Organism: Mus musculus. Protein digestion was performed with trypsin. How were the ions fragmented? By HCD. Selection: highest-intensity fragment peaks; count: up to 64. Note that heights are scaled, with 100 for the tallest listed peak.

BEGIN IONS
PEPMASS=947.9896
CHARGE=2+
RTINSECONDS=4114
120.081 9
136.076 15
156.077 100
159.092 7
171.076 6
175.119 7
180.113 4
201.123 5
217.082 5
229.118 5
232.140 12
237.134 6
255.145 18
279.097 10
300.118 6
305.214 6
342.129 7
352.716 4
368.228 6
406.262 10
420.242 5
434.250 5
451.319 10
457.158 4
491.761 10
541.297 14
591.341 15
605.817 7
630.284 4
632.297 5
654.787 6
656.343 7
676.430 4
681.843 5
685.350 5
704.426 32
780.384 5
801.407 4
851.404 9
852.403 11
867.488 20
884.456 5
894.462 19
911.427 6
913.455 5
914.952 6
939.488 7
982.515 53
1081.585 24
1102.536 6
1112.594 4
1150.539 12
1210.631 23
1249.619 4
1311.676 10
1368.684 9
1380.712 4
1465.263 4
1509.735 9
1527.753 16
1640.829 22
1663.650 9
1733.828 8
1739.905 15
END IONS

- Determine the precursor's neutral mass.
  Taking the proton mass 1.00728 off the m/z and then multiplying by 2 gives 1893.965 Da.

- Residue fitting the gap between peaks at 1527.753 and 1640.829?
  The peaks are 113.076 apart, matching leucine or isoleucine (L/I) with residue mass 113.084.

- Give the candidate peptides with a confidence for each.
  1. (+304.21)-TANLYDVETSELVH: 99%

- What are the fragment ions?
  m/z 156.077: y1
m/z 982.515: b6
m/z 704.426: b4
m/z 1081.585: b7
m/z 1210.631: b8
m/z 1640.829: b12
m/z 867.488: b5
m/z 255.145: y2
m/z 1527.753: b11
m/z 136.076: imm Y
m/z 1739.905: b13
m/z 591.341: b3
m/z 406.262: b1
m/z 279.097: YD internal
m/z 1311.676: b9
m/z 1509.735: b11-H2O
m/z 305.214: tag ion
m/z 237.134: y2-H2O
m/z 368.228: y3
m/z 229.118: VE internal
m/z 913.455: y8
m/z 685.350: y6
m/z 217.082: SE internal
m/z 201.123: VE-CO internal
m/z 676.430: a4

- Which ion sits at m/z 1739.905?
  It is b13 at m/z 1739.905: the first 13 residues (TANLYDVETSELV), charge 1+.

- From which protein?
  WD repeat-containing protein 37 (Wdr37, Q8CBE3), residues 306 to 319.

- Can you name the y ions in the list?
  y1, y2, y3, y6 and y8.